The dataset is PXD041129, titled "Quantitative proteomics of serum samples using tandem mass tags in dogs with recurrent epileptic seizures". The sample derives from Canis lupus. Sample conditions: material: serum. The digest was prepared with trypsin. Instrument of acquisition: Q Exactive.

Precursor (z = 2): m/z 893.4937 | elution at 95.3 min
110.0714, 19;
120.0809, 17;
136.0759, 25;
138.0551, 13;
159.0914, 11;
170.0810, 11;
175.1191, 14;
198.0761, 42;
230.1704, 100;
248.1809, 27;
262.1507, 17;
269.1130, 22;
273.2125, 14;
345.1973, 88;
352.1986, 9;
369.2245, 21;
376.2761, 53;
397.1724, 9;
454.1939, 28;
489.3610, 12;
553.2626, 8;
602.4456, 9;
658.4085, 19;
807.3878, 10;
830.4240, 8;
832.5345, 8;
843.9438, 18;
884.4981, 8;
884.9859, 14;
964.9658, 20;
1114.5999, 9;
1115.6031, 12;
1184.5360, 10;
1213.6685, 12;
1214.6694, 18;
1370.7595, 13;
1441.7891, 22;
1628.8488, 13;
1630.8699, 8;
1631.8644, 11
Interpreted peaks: 120.0809 (Imm-F) | 230.1704 (cleaved tag) | 345.1973 (b1) | 376.2761 (y1) | 489.3610 (y2) | 602.4456 (y3) | 807.3878 (b5) | 832.5345 (y5) | 884.9859 (parent-NH3(2+)) | 1184.5360 (b8) | 1441.7891 (y10)
Potential peptides:
#1 [TMT6plex]-N[Deamidated]SNFNFTELLK[TMT6plex]	0.99
Chemical formula: C76[13C]8H130N16[15N]2O24 | Theoretical neutral mass: 1784.9714 Da | Mass error: +0.8 ppm | Matched intensity: 43% | Backbone bonds with an ion: 6 of 10 | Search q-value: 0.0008 | Precursor neutral mass: 1784.973 Da | Order taken from the database: S2-N5, T7-E8